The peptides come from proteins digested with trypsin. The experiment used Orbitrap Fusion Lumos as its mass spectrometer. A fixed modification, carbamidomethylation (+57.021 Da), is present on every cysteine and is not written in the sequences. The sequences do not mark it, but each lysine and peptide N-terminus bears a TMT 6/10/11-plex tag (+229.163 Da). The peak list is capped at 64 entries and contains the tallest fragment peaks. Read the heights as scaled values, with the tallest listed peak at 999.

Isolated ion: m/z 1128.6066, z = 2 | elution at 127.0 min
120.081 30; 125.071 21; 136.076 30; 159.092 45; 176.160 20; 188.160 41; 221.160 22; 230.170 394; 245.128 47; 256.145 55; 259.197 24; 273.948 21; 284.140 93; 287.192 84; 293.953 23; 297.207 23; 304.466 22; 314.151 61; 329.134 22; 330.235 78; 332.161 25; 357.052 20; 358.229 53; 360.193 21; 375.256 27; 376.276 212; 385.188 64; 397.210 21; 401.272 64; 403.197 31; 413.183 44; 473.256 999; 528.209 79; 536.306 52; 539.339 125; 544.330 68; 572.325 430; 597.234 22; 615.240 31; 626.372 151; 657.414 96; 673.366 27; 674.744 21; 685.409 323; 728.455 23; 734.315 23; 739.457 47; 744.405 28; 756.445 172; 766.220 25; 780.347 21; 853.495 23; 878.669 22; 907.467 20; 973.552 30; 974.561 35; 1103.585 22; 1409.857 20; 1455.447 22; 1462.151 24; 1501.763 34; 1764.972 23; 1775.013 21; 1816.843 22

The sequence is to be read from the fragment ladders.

For the precursor at m/z 1128.6066 in charge state 2+, the neutral mass is 2255.199 Da.

y ions in order from the C-terminus, measured from water plus a proton (19.018):
y1 376.276: +357.258 = K(+229.16)
y2 539.339: +163.063 = Y
y3 626.372: +87.033 = S
y4 739.457: +113.085 = L/I
y6 973.552: +234.095 = maybe A + Y, or F + S, or H + P; order not shown
Final y -> MH+: 1282.65 = an open gap

The b series is read from the N-terminus and starts from a proton (1.007):
b1 287.192: +286.185 = G with the terminal +229.16
b2 358.229: +71.037 = A
b3 473.256: +115.027 = D
b4 572.325: +99.069 = V
b5 685.409: +113.084 = L/I
b6 756.445: +71.036 = A
b7 853.495: +97.050 = P

Between the cleavages of b 853.495 and y 973.552, by the precursor mass: 430.17 = an open gap

Reading, N- to C-terminus: GADVLAP[430.17 Da][234.095 Da]LSYK (unresolved stretches are given as masses). I and L are not distinguished.

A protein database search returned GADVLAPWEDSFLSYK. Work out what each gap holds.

The gap of 430.17 is WED, calculated 430.149.
The gap of 234.095 is SF, calculated 234.100.
The whole peptide comes to 2255.188 Da, against 2255.199 measured.

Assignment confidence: confident
Peak identities: 120.081 -> F immonium | 136.076 -> Y immonium | 159.092 -> W immonium | 230.170 -> whole tag | 256.145 -> int. PW-CO | 259.197 -> a1 | 284.140 -> int. PW | 287.192 -> b1 | 330.235 -> a2 | 358.229 -> b2 | 376.276 -> y1 | 413.183 -> int. PWE | 473.256 -> b3 | 528.209 -> int. PWED | 539.339 -> y2 | 544.330 -> a4 | 572.325 -> b4 | 615.240 -> int. PWEDS | 626.372 -> y3 | 657.414 -> a5 | 685.409 -> b5 | 728.455 -> a6 | 739.457 -> y4 | 756.445 -> b6 | 853.495 -> b7 | 973.552 -> y6 | 974.561 -> y6 M+1